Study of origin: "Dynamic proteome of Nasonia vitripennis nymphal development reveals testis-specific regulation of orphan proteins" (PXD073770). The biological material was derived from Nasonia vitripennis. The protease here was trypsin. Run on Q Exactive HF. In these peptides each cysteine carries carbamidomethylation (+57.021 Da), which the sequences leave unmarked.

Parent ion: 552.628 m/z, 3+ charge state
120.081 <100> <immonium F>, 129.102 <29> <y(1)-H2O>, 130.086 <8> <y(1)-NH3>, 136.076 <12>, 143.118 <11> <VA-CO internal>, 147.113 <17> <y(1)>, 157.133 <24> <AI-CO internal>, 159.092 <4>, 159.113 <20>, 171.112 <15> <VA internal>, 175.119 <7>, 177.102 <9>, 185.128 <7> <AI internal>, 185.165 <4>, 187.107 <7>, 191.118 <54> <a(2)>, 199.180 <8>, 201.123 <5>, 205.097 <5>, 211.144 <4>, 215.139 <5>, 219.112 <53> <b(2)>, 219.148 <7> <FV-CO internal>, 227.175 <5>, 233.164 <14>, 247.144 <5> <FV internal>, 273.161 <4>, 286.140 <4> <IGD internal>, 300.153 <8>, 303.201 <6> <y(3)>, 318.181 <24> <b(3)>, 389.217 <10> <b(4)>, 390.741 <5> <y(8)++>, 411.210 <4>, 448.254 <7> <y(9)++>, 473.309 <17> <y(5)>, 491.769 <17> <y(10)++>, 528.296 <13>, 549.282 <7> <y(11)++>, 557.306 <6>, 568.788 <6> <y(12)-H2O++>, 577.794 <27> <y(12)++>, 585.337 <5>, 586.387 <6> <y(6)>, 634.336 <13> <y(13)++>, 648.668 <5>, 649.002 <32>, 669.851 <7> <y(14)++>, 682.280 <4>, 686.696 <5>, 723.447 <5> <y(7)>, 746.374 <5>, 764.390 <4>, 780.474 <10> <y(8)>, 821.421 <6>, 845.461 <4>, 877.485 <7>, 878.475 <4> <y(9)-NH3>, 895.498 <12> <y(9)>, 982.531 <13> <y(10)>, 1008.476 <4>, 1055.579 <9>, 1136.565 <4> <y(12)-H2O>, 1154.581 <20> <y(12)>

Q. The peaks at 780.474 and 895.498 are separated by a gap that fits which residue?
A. A gap of 115.024 fits asparagine (N) with deamidation, residue mass 115.027.

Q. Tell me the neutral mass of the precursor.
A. The expression (m/z − 1.00728) × 3 evaluates to 1654.862 Da.

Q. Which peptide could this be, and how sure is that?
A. AFVAIGDSN(deam)GHIGLGVK - confident, 99%